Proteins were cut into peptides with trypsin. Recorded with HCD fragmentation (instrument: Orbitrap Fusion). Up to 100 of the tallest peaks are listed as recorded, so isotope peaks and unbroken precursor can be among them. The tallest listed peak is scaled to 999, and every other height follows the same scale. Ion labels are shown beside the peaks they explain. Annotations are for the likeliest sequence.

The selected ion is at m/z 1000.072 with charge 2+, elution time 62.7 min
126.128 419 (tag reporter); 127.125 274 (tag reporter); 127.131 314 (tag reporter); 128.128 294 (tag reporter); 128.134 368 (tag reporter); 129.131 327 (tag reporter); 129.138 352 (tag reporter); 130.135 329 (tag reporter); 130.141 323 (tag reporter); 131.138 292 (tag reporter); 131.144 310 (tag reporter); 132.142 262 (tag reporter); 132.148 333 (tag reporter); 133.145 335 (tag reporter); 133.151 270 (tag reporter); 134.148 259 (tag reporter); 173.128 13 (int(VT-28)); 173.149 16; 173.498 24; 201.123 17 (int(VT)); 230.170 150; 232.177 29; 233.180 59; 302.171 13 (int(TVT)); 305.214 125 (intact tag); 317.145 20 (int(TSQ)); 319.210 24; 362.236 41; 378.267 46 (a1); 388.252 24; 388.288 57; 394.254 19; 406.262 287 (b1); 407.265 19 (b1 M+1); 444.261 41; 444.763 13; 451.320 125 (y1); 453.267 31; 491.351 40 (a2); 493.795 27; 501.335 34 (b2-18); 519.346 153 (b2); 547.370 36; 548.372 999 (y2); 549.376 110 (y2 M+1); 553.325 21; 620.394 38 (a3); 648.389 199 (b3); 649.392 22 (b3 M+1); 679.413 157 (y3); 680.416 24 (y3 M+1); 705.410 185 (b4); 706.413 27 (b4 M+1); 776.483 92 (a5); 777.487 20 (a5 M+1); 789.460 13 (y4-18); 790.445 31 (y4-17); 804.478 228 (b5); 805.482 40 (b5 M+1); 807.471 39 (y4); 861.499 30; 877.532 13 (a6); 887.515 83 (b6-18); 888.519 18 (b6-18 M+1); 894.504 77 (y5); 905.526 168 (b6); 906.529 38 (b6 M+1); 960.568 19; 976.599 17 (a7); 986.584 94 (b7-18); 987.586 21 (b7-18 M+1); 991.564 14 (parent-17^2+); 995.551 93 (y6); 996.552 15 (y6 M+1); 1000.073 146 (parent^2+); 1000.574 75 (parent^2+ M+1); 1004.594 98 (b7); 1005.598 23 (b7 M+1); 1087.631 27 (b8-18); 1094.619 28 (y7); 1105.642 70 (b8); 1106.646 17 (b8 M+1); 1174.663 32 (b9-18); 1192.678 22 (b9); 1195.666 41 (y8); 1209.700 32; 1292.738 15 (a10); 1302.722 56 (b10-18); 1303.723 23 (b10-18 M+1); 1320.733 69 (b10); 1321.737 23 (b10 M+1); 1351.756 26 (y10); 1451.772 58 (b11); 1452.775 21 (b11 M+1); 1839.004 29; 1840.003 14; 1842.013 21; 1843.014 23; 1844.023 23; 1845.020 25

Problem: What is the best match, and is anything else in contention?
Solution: [+304.2071]-TIEGVTVTSQMPK[+304.2071], 99%

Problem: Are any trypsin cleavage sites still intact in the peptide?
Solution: Missed cleavages: none.

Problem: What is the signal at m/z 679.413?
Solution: The annotation at m/z 679.413 is y3, which stands for the last 3 residues (MPK), charge 1+.

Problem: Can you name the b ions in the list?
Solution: b1, b2, b3, b4, b5, b6, b7, b8, b9, b10 and b11.